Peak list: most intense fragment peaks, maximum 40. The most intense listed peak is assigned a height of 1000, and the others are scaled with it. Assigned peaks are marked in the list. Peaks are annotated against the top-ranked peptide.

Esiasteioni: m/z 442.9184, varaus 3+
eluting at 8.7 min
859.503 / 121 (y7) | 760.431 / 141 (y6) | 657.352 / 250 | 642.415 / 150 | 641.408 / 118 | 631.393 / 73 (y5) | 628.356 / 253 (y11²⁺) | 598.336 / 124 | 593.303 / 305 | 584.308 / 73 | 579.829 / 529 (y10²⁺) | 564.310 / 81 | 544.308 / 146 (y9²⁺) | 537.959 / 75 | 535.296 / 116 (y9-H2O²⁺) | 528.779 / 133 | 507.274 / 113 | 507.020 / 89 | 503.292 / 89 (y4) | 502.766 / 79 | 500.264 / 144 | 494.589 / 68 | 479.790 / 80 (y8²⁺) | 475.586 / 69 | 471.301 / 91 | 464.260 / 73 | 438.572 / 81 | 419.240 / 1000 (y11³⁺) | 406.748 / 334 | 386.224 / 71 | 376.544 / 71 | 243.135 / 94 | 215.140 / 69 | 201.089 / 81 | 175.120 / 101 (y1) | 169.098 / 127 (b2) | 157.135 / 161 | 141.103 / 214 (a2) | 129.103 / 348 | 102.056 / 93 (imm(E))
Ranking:
- APAEVVEKEKAR	99%
Modifications: none; Monoisotopic mass: 1325.7303 Da; Error: +2.3 ppm; Matched intensity: 48%; Backbone bonds with an ion: 9 of 11; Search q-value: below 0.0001; Precursor neutral mass: 1325.733 Da

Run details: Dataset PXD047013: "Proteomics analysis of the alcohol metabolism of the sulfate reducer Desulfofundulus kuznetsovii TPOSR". The sample was prepared from Desulfofundulus sp. TPOSR. Digested with trypsin. For these measurements the instrument was Orbitrap Exploris 480 and fragmentation was done by HCD.